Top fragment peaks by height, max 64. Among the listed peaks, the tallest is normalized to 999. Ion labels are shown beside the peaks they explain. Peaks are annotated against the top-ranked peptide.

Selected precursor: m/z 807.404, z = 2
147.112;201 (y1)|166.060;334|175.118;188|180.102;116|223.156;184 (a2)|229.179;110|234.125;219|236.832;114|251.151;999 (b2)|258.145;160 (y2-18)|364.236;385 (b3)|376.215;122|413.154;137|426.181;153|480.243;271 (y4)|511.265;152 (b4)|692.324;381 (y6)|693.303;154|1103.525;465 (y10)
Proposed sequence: IHIM(ox)PSLNPDGFEK, probability 90%
Elemental formula: C72H112N18O22S; Cleavages seen: 6 of 13; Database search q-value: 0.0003; Protein match: Carboxypeptidase E (CPE, P16870); Measured neutral mass: 1612.793 Da; Order not shown by the fragments: I1-H2, P5-N8, P9-D10, G11-E13

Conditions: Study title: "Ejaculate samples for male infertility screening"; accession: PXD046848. This sample is of Homo sapiens origin. Recorded for this sample: material: spermatozoa; clinical group: healthy normozoospermic fertile. Protein digestion was performed with trypsin. Recorded on Q Exactive HF.